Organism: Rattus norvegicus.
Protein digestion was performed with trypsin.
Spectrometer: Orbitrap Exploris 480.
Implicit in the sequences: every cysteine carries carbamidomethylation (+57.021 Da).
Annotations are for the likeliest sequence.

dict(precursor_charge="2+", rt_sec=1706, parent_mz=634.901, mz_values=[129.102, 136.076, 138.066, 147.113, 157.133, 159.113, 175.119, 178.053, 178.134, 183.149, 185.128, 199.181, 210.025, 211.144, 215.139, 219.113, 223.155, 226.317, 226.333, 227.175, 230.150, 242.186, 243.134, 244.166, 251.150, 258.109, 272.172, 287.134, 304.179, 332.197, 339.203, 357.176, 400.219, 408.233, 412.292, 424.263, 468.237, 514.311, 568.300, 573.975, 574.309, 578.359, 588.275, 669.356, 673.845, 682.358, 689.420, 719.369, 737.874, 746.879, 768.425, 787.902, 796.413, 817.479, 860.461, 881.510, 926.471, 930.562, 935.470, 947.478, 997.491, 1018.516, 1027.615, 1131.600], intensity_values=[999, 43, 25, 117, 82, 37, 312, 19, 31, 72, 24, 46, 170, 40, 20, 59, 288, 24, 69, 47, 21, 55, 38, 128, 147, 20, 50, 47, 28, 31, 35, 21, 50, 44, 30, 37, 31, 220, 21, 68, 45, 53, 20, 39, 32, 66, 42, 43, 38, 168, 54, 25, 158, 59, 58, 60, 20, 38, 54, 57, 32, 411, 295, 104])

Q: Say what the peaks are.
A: 147.113 y1 +K; 689.420 y6; 817.479 y7 +Q; 930.562 y8 +L; 1027.615 y9 +P; 514.311 y9++; 578.359 y10++ +K; 242.186 b2 +IK; 129.102 y1-H2O

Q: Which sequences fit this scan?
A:
1) IKPLQSKDVLK: 0.99

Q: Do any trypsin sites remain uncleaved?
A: Total missed: 1 (after K7).

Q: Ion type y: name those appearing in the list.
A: y1, y6, y7, y8, y9 and y10.

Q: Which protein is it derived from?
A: SH3-containing GRB2-like protein 3-interacting protein 1 (Sgip1, P0DJJ3), residues 121 to 131.

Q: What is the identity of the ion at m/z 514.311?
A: The ion y9++ accounts for m/z 514.311: the last 9 residues (PLQSKDVLK), charge 2+.